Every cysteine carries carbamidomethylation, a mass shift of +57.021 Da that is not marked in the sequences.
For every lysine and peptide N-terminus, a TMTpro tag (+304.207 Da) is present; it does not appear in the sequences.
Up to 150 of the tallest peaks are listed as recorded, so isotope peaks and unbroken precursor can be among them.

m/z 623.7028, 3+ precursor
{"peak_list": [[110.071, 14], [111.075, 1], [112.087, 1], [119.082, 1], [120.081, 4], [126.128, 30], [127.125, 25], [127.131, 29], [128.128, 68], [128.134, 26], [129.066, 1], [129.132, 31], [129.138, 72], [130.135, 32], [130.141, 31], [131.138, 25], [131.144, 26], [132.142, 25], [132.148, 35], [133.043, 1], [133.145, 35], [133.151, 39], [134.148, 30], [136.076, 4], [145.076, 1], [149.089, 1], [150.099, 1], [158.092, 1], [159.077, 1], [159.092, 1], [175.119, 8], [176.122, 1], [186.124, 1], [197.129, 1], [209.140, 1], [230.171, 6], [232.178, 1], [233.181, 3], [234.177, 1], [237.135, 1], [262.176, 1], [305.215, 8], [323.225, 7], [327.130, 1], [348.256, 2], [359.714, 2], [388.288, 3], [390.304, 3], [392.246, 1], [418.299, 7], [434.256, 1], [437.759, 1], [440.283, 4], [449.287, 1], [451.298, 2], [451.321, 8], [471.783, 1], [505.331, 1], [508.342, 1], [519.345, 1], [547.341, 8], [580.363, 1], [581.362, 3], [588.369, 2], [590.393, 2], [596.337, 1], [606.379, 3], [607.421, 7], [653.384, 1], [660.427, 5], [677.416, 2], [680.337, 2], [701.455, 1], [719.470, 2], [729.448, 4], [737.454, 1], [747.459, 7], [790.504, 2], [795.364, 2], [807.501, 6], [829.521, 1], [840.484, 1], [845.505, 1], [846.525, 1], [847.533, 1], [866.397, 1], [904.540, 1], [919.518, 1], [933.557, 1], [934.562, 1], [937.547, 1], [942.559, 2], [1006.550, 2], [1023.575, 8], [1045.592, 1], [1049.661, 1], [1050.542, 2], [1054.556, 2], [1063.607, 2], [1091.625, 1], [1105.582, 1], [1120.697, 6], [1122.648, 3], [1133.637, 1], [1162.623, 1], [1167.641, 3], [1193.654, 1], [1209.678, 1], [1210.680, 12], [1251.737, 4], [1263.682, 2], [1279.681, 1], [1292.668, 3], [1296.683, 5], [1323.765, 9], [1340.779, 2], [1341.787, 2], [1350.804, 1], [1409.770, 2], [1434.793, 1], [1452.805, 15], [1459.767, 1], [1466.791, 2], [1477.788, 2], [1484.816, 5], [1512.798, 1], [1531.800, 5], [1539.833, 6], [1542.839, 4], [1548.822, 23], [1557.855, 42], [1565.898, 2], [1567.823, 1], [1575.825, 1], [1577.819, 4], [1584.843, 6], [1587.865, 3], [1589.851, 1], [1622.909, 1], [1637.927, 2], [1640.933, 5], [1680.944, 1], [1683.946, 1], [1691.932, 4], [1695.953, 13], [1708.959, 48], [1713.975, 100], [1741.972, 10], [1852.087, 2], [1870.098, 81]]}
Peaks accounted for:
129.138: tag reporter
128.128: tag reporter
133.151: tag reporter
132.148: tag reporter
133.145: tag reporter
130.135: tag reporter
130.141: tag reporter
129.132: tag reporter
126.128: tag reporter
134.148: tag reporter
127.131: tag reporter
128.134: tag reporter
131.144: tag reporter
132.142: tag reporter
127.125: tag reporter
131.138: tag reporter
1023.575: y6
175.119: y1
547.341: b2
305.215: tag ion
607.421: y2
747.459: b4
418.299: b1
807.501: y4
660.427: b3
729.448: b4-H2O
1122.648: y7
390.304: a1
1006.550: y6-NH3
590.393: y2-NH3
1133.637: b8
846.525: b5
933.557: b6
158.092: y1-NH3
1209.678: y8
176.122: y1 isotope
934.562: b6 isotope
596.337: y8-H2O²⁺
112.087: imm(R-NH3)
847.533: b5 isotope
519.345: a2
919.518: y5-NH3
ID: IEISVSEAEKR [good]
Modifications: only the fixed ones; Elemental formula: C69[13C]14H143N17[15N]4O26; Calculated mass: 1868.0864 Da; Intensity explained: 53%; Cleavages seen: 10 of 10; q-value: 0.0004

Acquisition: The sample is from Rattus norvegicus. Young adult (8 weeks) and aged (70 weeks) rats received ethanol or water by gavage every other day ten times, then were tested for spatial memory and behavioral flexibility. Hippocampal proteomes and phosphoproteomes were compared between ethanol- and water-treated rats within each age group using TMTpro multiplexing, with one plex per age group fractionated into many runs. Recorded for this sample: material: hippocampus; time: young adult (8 weeks old at start); tmt mix: ethanol gavage and water gavage rats; fraction: 1. The sample was digested using trypsin. Spectra from Q Exactive HF.